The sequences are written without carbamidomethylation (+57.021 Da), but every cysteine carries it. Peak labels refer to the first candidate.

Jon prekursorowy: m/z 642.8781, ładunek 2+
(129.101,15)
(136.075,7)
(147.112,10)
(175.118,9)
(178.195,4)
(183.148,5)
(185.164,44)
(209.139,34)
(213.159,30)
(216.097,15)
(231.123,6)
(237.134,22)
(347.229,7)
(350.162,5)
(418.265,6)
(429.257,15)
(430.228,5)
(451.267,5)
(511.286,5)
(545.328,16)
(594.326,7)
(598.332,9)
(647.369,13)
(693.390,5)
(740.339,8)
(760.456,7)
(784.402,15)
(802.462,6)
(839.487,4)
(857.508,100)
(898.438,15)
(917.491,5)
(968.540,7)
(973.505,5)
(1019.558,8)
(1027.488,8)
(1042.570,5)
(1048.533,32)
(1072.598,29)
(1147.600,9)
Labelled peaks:
147.11	y1 +K
347.23	y3 +TV
418.27	y4 +A
647.37	y6 +TQ
760.46	y7 +L
857.51	y8 +P
429.26	y8++
1072.60	y10 +SQ
213.16	b2 +VL
129.10	y1-H2O
968.54	y9-NH3
185.16	a2
216.10	internal SQ
511.29	internal PLTQA
Proposed peptide: VLSQPLTQATVK
Match probability: 0.99
Mods: none
Elemental formula: C57H101N15O18
Precursor error: -2.5 ppm
Share of listed intensity explained: 54%
Bond coverage: 7 of 11
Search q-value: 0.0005
Protein match: Dolichyl-diphosphooligosaccharide--protein glycosyltransferase subunit 2 (RPN2, P04844)
Position in protein: 295-306
Peptide ends: one end was not made by the enzyme

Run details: Sampled organism(s): Homo sapiens. Sample conditions: material: retinal pigment epithelium, organelle-enriched fraction; clinical group: no AMD (Minnesota Grading System stage 1). Peptides were produced with trypsin as the protease. Spectra were acquired on Orbitrap Fusion Lumos.